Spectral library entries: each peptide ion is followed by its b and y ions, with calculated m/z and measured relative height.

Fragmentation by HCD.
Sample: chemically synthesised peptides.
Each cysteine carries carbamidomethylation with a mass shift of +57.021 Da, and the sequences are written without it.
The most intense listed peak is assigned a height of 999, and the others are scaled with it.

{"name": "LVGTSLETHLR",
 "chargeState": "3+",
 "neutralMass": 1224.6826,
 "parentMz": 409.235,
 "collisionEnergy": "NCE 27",
 "MZ": [175.119,213.135,213.160,263.658,270.181,288.203,328.180,384.722,425.262,428.238,469.751,478.762,507.272,526.310,556.807,655.352,768.436,855.468,956.516,1013.537],
 "intensity": [210,30,400,70,20,140,70,220,250,569,110,210,999,709,200,999,370,579,30,60],
 "annotation": ["y1","y3^2+","b2","y4^2+","b3","y2","y5^2+","y6^2+","y3","y7^2+","b9^2+","y8^2+","y9^2+","y4","y10^2+","y5","y6","y7","y8","y9"]}

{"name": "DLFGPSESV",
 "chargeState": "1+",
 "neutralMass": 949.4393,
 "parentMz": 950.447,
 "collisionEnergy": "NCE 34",
 "MZ": [118.086,205.118,229.118,334.161,376.187,421.193,433.208,518.246,530.261,575.267,617.293,722.336,746.336],
 "intensity": [80,170,300,90,130,80,140,999,40,450,20,120,30],
 "annotation": ["y1","y2","b2","y3","b3","y4","b4","y5","b5","y6","b6","y7","b7"]}

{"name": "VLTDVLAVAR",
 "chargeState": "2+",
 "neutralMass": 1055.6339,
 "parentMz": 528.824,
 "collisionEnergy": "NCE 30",
 "MZ": [175.119,213.160,246.156,314.207,314.711,345.224,416.262,422.748,429.234,479.290,528.303,529.346,628.414,743.441,844.489,957.573],
 "intensity": [50,569,70,80,10,100,320,20,130,20,50,539,210,260,999,80],
 "annotation": ["y1","b2","y2","b3","y6^2+","y3","y4","y8^2+","b4","y9^2+","b5","y5","y6","y7","y8","y9"]}

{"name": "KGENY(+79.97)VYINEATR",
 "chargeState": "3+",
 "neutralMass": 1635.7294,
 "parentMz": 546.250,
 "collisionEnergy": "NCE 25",
 "MZ": [175.119,276.167,295.648,336.623,347.204,352.190,386.157,433.722,467.689,476.246,590.289,645.774,672.239,703.373,771.307,866.437,934.371,1047.455],
 "intensity": [50,60,60,90,220,80,50,20,70,220,999,50,380,290,759,200,799,150],
 "annotation": ["y1","y2","y5^2+","b5^2+","y3","y6^2+","b6^2+","y7^2+","b7^2+","y4","y5","b10^2+","b5","y6","b6","y7","b7","b8"]}

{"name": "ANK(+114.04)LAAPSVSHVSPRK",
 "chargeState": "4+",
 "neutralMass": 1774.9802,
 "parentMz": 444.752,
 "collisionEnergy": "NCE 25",
 "MZ": [186.087,306.677,342.195,362.217,365.209,388.888,400.267,405.733,428.225,455.267,483.772,487.299,498.783,530.974,541.309,547.309,582.828,586.367,612.346,618.346,674.888,683.383,723.426,810.458],
 "intensity": [20,30,30,20,519,30,20,30,60,50,30,60,170,20,60,999,200,40,160,130,10,90,30,40],
 "annotation": ["b2","b5^2+","b6^2+","y6^2+","y10^3+","y11^3+","y3","y7^2+","b3","y8^2+","b9^2+","y4","y9^2+","y14^3+","b4","y10^2+","y11^2+","y5","b5","y12^2+","y13^2+","b6","y6","y7"]}